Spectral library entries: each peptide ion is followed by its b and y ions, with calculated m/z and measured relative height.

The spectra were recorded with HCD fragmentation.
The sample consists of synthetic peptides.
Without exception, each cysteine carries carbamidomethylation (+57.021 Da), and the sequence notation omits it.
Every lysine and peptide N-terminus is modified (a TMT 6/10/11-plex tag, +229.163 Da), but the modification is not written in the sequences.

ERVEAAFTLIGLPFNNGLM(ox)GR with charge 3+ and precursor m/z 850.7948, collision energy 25
765.448 (9999) (b12(2+))
1021.488 (8568) (y9)
708.906 (7856) (b11(2+))
680.395 (5000) (b10(2+))
511.248 (3928) (y9(2+))
623.853 (3571) (b9(2+))
1191.594 (2500) (y11)
567.311 (1071) (b8(2+))
1529.889 (1071) (b12)
567.790 (714) (y10(2+))
1134.572 (714) (y10)
1246.699 (714) (b9)
1304.678 (714) (y12)
1359.783 (714) (b10)
1416.805 (714) (b11)
777.367 (357) (y7)
924.436 (357) (y8)
1417.762 (357) (y13)

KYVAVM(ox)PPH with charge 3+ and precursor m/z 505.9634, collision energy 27
583.854 (9999) (b6(2+))
510.336 (5200) (b5(2+))
350.182 (3999) (y3)
253.130 (1500) (y2)
460.802 (1400) (b4(2+))
156.077 (1100) (y1)
425.284 (800) (b3(2+))
294.218 (300) (b1(2+))
375.749 (300) (b2(2+))
497.218 (200) (y4)
632.380 (200) (b7(2+))
667.323 (200) (y6)
929.455 (100) (y8)

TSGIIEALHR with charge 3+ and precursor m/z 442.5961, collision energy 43
475.271 (9999) (b3)
175.119 (3798) (y1)
588.355 (3798) (b4)
496.299 (2300) (y4)
625.342 (2300) (y5)
418.250 (1899) (b2)
312.178 (1500) (y2)
425.262 (1100) (y3)
331.218 (900) (b1)
701.440 (500) (b5)
738.426 (500) (y6)
156.593 (400) (y2(2+))
213.135 (200) (y3(2+))
313.174 (200) (y5(2+))
830.482 (100) (b6)

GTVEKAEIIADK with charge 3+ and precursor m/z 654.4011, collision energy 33
587.348 (9999) (b7(2+))
793.464 (9901) (b11(2+))
643.890 (9799) (b8(2+))
376.276 (9101) (y1)
700.432 (6899) (b9(2+))
562.340 (5600) (y3)
675.424 (5200) (y4)
673.426 (3401) (y8(2+))
522.826 (3200) (b6(2+))
491.303 (2800) (y2)
487.308 (2600) (b3)
788.508 (2400) (y5)
735.950 (2300) (b10(2+))
616.350 (1800) (b4)
787.482 (1400) (y10(2+))
988.588 (1300) (y7)
737.948 (1200) (y9(2+))
917.551 (1100) (y6)
388.239 (800) (b2)

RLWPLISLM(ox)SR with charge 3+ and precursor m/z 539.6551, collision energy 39
448.289 (9999) (b5(2+))
548.347 (7499) (b7(2+))
391.747 (6664) (b4(2+))
175.119 (5000) (y1)
504.831 (5000) (b6(2+))
343.221 (4167) (b3(2+))
193.639 (3332) (b1(2+))
609.302 (3332) (y5)
604.889 (2500) (b8(2+))
250.181 (1666) (b2(2+))
262.151 (1666) (y2)
722.387 (1666) (y6)
895.572 (1666) (b5)
386.271 (833) (b1)
685.435 (833) (b3)

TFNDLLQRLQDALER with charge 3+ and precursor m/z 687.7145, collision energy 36
677.894 (9999) (y11(2+))
488.283 (8197) (y4)
707.356 (8197) (b4)
787.430 (7402) (b11(2+))
175.119 (5800) (y1)
944.012 (2400) (b14(2+))
822.949 (2300) (b12(2+))
820.440 (2199) (b5)
844.452 (1400) (y7)
879.491 (1300) (b13(2+))
609.346 (1200) (b8(2+))
731.368 (1200) (y6)
331.218 (1000) (b1)
603.310 (1000) (y5)
865.963 (1000) (y14(2+))
933.524 (900) (b6)
592.329 (600) (b3)
729.917 (600) (b10(2+))
478.286 (500) (b2)
304.162 (400) (y2)
792.429 (400) (y13(2+))
417.246 (300) (y3)
564.810 (300) (y9(2+))
621.352 (300) (y10(2+))
665.888 (300) (b9(2+))
735.407 (300) (y12(2+))
500.780 (200) (y8(2+))
1061.583 (200) (b7)

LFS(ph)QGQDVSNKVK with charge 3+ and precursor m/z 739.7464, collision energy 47
343.254 (9999) (b1)
376.276 (7499) (y1)
475.344 (3200) (y2)
490.323 (3100) (b2)
566.876 (1400) (y6(2+))
517.342 (900) (y5(2+))
1033.677 (700) (y5)
416.805 (500) (y3(2+))
473.826 (500) (y4(2+))
688.419 (400) (y8(2+))
946.645 (300) (y4)
624.390 (200) (y7(2+))
716.930 (200) (y9(2+))
832.602 (200) (y3)
1132.745 (200) (y6)
1247.772 (200) (y7)

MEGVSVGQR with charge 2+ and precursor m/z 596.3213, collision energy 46
547.275 (9999) (b3)
175.119 (8300) (y1)
733.375 (7099) (b5)
646.343 (6201) (b4)
490.253 (4499) (b2)
361.211 (4099) (b1)
702.389 (4099) (y7)
360.199 (2199) (y3)
831.432 (1999) (y8)
546.299 (1600) (y5)
832.444 (1600) (b6)
459.267 (1500) (y4)
889.465 (800) (b7)
303.178 (700) (y2)

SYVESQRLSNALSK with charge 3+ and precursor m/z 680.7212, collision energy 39
463.308 (9999) (y2)
708.377 (9848) (b4)
579.334 (7729) (b3)
376.276 (7118) (y1)
576.392 (6210) (y3)
317.202 (5605) (b1)
666.893 (5605) (y10(2+))
480.266 (5454) (b2)
647.429 (4545) (y4)
848.504 (4243) (y6)
761.472 (2878) (y5)
540.288 (2727) (b7(2+))
780.949 (2575) (y12(2+))
795.409 (2424) (b5)
732.886 (1970) (b11(2+))
862.481 (1970) (y13(2+))
961.588 (1970) (y7)
923.467 (1817) (b6)
731.415 (1515) (y11(2+))
623.377 (1363) (y9(2+))
697.367 (1363) (b10(2+))
832.944 (1363) (b13(2+))
789.428 (1212) (b12(2+))
559.348 (1061) (y8(2+))

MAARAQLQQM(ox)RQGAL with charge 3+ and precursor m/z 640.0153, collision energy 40
550.316 (9999) (b8(2+))
614.345 (9999) (b9(2+))
503.285 (5170) (b3)
132.102 (4826) (y1)
432.248 (4826) (b2)
330.197 (4482) (b4(2+))
361.211 (3794) (b1)
544.320 (3794) (y5)
486.287 (3447) (b7(2+))
429.745 (2759) (b6(2+))
203.139 (1723) (y2)
730.423 (1379) (b5)
691.356 (1034) (y6)
365.715 (690) (b5(2+))
388.219 (690) (y4)
743.899 (690) (y13(2+))
1099.624 (690) (b8)
260.160 (345) (y3)